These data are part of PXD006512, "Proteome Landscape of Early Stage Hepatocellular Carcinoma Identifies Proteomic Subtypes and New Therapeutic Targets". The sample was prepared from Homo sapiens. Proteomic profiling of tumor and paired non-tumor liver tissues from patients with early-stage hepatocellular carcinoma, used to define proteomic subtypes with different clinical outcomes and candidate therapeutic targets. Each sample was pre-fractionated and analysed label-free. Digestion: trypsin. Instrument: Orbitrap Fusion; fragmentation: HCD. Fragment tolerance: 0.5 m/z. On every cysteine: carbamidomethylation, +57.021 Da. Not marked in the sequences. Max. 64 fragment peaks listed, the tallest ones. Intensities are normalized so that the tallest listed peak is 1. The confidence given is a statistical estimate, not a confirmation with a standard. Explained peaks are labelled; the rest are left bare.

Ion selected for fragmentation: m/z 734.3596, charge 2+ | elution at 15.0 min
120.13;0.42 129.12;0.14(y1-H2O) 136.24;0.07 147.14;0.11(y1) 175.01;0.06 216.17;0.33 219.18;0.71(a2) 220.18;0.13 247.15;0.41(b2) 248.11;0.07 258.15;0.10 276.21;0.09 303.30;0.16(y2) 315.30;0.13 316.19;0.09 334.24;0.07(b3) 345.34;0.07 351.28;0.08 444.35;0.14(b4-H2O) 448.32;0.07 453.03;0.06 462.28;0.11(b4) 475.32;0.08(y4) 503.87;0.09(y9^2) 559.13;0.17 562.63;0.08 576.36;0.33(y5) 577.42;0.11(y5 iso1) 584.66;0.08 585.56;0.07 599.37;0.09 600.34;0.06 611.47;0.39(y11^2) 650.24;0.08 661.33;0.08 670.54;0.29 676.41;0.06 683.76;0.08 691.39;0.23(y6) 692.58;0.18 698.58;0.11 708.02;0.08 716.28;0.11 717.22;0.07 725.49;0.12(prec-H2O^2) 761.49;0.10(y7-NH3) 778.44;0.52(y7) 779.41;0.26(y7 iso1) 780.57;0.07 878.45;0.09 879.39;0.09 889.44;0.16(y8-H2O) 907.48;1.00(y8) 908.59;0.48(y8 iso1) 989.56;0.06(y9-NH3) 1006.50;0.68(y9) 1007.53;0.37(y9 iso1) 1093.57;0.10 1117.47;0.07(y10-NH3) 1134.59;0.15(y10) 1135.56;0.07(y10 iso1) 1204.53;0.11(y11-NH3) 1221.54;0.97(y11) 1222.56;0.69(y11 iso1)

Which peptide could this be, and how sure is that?
FVSQVESDTGDRK
Match probability: 0.99

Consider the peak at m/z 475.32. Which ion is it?
m/z 475.32 is identified as y4, representing the last 4 residues (GDRK), charge 1+.

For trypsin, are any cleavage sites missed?
1, on the C-terminal side of R12.

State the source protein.
Hexokinase-4 (GCK, P35557), residues 334 to 346.